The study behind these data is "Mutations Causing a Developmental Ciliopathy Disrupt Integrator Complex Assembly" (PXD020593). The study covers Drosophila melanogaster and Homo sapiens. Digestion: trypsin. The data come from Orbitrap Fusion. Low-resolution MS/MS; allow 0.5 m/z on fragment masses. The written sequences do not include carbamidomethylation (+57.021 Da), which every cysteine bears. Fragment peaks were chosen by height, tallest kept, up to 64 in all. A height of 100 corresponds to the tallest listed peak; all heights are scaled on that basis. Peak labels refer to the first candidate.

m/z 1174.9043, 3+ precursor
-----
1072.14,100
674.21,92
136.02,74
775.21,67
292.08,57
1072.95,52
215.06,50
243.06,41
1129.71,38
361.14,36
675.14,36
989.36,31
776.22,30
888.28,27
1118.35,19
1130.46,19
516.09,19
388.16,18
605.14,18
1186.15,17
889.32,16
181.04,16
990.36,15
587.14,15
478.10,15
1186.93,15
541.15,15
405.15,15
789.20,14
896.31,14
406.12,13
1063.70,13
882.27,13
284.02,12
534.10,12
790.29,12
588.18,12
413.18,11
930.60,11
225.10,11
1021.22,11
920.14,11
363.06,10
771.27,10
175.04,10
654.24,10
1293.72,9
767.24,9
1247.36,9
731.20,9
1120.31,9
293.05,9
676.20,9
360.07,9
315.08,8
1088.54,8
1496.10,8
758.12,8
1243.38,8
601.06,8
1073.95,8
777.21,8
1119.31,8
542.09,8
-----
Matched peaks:
- y1, 175.04
- y3, 361.14
- y3++, 181.04
- y6, 674.21
- y7, 775.21
- y8, 888.28
- y9, 989.36
- y10, 1118.35
- y16++, 930.60
- y19++, 1072.14
- y20++, 1129.71
- y21++, 1186.15
- b2, 243.06
- b4, 534.10
- b5, 605.14
- b4-H2O, 516.09
- b5-H2O, 587.14
- b7-H2O, 789.20
- b8-H2O, 920.14
- b9-H2O, 1021.22
- a2, 215.06
- y11 or b11-H2O, 1247.36
- Y immonium, 136.02
- y6 iso1, 675.14
- y7 iso1, 776.22
- y8 iso1, 889.32
- y9 iso1, 990.36
- y10 iso1, 1119.31
Ranking:
1. ELYQADSMTLLDPADEKLLEEETLTPTDSVR, 99%
Mods: none
Formula: C151H244N36O58S
Theoretical neutral mass: 3521.6971 Da
Share of listed intensity explained: 64%
Cleavages seen: 14 of 30